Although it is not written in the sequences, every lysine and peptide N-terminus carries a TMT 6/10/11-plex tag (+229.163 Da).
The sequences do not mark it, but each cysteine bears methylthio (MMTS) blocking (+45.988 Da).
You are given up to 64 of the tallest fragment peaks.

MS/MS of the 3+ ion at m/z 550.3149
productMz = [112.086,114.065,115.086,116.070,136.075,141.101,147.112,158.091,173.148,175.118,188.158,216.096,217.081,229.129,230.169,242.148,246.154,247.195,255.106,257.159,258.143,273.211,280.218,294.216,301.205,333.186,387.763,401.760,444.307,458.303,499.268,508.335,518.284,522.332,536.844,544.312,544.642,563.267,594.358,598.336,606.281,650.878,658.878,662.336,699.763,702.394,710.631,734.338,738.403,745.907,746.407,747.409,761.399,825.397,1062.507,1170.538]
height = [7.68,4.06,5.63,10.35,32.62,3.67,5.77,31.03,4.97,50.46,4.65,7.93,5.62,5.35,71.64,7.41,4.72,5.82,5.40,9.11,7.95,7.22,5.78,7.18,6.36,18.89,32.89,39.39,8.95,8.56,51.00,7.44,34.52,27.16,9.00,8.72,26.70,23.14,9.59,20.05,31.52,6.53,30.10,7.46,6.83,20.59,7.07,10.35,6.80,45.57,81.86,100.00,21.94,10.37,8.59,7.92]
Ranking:
- KSQLQGSESAR | very high, 99%
Modified residues: only the fixed ones | Formula: C63[13C]8H123N19[15N]2O23 | Theoretical neutral mass: 1647.9310 Da | Intensity explained: 40%
Ions assigned:
imm R-NH3	112.086
y1-NH3	158.091
y1	175.118
y2-NH3	229.129
cleaved tag	230.169
y2	246.154
b1²⁺	294.216
y3	333.186
b3²⁺	401.760
b4²⁺	458.303
b5²⁺	522.332
prec-H2O³⁺	544.312
prec-NH3³⁺	544.642
b7²⁺	594.358
y6	606.281
b8²⁺	658.878
b9²⁺	702.394
y7	734.338
y10	1062.507

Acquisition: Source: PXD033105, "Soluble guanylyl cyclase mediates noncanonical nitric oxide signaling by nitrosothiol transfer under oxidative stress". Species listed for the study: Mus musculus and Rattus norvegicus. The study asks how soluble guanylyl cyclase (GC1) alpha subunit transfers nitrosothiols to other proteins (transnitrosation) under oxidative stress, including to oxidized thioredoxin 1 and RhoA. Cysteine S-nitrosation targets were identified by TMT-labelled quantitative proteomics with biotin-switch enrichment of modified peptides. For digestion, trypsin was used. Instrument for these spectra: Q Exactive HF.